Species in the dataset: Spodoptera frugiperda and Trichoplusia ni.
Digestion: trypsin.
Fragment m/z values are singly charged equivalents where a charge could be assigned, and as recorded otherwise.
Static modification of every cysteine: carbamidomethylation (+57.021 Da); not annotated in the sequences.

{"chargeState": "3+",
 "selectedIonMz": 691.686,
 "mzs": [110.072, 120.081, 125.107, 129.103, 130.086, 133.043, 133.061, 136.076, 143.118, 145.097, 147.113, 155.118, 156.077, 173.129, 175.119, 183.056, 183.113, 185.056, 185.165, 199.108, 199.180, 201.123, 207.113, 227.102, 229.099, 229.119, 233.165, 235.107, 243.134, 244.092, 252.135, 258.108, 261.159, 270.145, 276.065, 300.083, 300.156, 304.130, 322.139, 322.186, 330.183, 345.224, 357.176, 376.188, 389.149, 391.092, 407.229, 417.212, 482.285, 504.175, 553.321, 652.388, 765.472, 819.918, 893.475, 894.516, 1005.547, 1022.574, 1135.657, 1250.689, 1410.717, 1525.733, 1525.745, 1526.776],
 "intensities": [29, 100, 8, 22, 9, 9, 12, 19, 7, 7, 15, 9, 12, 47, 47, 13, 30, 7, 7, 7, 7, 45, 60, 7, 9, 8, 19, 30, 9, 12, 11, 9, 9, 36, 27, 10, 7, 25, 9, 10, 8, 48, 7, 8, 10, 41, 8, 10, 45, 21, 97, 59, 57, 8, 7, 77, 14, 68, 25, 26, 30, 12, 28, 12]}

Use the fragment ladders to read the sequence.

Precursor: m/z 691.686; charge: 3+; neutral mass: 2072.036 Da.

y ions in order from the C-terminus, measured from water plus a proton (19.018):
y1 175.119: +156.101 = R
y3 345.224: +170.105 = a gap consistent with A + V, or G + L/I
y4 482.285: +137.061 = H
y5 553.321: +71.036 = A
y6 652.388: +99.067 = V
y7 765.472: +113.084 = L/I
y8 894.516: +129.044 = E
y9 1022.574: +128.058 = Q
y10 1135.657: +113.083 = L/I
y11 1250.689: +115.032 = D
y12 1410.717: +160.028 = C(+57.02)
y13 1525.745: +115.028 = D
Difference between MH+ and the last y ion: 547.30 = residues left unassigned

So far the sequence reads [547.30]DCDLQELVAH[170.105]R, with masses in place of the unread parts. Read L as L or I.

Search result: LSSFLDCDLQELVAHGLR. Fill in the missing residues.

LSSFL weighs 547.301, for the gap of 547.30.
GL weighs 170.106, for the gap of 170.105.
Peptide mass: 2072.036 Da (calculated).

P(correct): 99%
Assignments: immonium H = 110.072 | immonium F = 120.081 | immonium C(cam) = 133.043 | a2 = 173.129 | y1 = 175.119 | b2-18 = 183.113 | b2 = 201.123 | int. SF-28 = 207.113 | int. LD = 229.119 | int. FL-28 = 233.165 | int. SF = 235.107 | int. EL = 243.134 | int. QE = 258.108 | int. FL = 261.159 | b3-18 = 270.145 | int. DC = 276.065 | int. SSF-18 = 304.130 | int. SSF = 322.139 | y3 = 345.224 | int. DLQ = 357.176 | int. FLD = 376.188 | int. LDC = 389.149 | int. DCD = 391.092 | b4-18 = 417.212 | y4 = 482.285 | int. LDCD = 504.175 | y5 = 553.321 | y6 = 652.388 | y7 = 765.472 | y14^2 = 819.918 | y8 = 894.516 | y9-17 = 1005.547 | y9 = 1022.574 | y10 = 1135.657 | y11 = 1250.689 | y12 = 1410.717 | y13 = 1525.745